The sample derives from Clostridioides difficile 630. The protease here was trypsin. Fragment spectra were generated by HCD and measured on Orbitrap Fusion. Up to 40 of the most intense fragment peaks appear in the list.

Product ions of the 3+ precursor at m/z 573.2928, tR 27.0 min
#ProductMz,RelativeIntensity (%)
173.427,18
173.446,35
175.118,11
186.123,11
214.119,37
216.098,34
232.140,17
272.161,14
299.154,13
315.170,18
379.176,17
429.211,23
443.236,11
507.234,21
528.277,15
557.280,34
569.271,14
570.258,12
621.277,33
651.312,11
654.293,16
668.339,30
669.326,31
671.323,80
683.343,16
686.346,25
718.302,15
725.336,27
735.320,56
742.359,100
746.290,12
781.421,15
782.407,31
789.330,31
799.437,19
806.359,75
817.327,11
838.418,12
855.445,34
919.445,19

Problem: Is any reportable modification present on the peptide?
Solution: Yes. The peptide carries the following: oxidation on M14.

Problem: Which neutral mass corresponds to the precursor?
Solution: It is 1716.857 Da, since (m/z − 1.00728) × 3 gives that value.

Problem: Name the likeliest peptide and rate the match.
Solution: VNTNVSALIANNQM(+15.99)GR (near certain, 99%)

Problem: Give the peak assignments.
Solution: 742.359 [y7-CH4SO]; 671.323 [y6-CH4SO]; 806.359 [y7]; 735.320 [y6]; 214.119 [b2]; 557.280 [y5-CH4SO]; 216.098 [internal NT]; 855.445 [y8-CH4SO]; 621.277 [y5]; 669.326 [b7-NH3]; 782.407 [b8-NH3]; 789.330 [y7-NH3]; 668.339 [b7-H2O]; 686.346 [b7]; 429.211 [b4]; 507.234 [y4]; 919.445 [y8]; 799.437 [b8]; 315.170 [b3]; 379.176 [y3]; 232.140 [y2]; 781.421 [b8-H2O]; 528.277 [b5]; 272.161 [internal SAL]; 443.236 [y4-CH4SO]; 175.118 [y1]; 186.123 [a2]

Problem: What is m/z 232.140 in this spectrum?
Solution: m/z 232.140 corresponds to y2, i.e. the last 2 residues (GR), charge 1+.

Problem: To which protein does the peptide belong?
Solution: Flagellin (fliC, Q18CX7), residues 3 to 18.

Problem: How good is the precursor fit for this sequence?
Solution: The error is -0.7 ppm, given a calculated m/z of 573.2932.

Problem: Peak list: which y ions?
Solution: y1, y2, y3, y4, y5, y6, y7 and y8.